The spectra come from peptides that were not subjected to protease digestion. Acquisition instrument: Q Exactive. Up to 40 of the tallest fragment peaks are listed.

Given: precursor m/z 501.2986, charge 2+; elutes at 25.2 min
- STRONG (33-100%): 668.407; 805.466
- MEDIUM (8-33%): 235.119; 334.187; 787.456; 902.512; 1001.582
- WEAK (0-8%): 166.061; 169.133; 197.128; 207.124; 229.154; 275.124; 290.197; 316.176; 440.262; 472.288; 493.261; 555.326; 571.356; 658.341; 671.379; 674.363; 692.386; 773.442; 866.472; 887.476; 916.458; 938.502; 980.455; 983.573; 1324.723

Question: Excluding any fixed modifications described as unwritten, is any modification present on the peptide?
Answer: No.

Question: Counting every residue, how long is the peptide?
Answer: Peptide length = 9 residues.

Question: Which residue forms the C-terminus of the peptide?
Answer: Leucine or isoleucine [L/I].

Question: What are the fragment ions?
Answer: y6+ = 668.407 | y7+ = 805.466 | y7-H2O+ = 787.456 | prec+ = 1001.582 | internal PH = 235.119 | y8+ = 902.512 | b3+ = 334.187 | y5+ = 571.356 | b3-H2O+ = 316.176 | a2+ = 169.133 | y4+ = 472.288 | b2+ = 197.128 | internal PVSR = 440.262 | y2+ = 229.154 | internal PH-CO = 207.124 | b7+ = 773.442

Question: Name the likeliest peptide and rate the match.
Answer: VPHPVSRPL (prob. 99%)

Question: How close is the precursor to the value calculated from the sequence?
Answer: The expected m/z is 501.2982, making the error +0.8 ppm.

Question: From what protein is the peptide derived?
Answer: Aurora kinase A (AURKA, O14965), residues 84 to 92.

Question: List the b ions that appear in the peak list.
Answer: b2, b3 and b7.